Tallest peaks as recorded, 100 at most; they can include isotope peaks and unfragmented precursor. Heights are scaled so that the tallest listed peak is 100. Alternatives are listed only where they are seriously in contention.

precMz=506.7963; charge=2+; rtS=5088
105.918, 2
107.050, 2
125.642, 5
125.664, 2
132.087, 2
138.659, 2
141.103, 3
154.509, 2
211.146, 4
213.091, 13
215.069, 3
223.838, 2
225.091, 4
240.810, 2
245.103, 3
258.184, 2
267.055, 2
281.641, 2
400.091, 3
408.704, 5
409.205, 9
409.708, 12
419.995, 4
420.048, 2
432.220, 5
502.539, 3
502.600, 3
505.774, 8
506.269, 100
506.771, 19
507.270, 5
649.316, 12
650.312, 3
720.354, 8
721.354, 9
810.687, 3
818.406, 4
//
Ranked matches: no peptide assigned

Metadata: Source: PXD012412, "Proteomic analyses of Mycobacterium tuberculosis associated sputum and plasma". Species in the dataset: Mycobacterium tuberculosis and Homo sapiens. The sample: extract: FASP tryptic digest. The peptides come from proteins digested with trypsin. Which instrument and fragmentation? Q Exactive and HCD.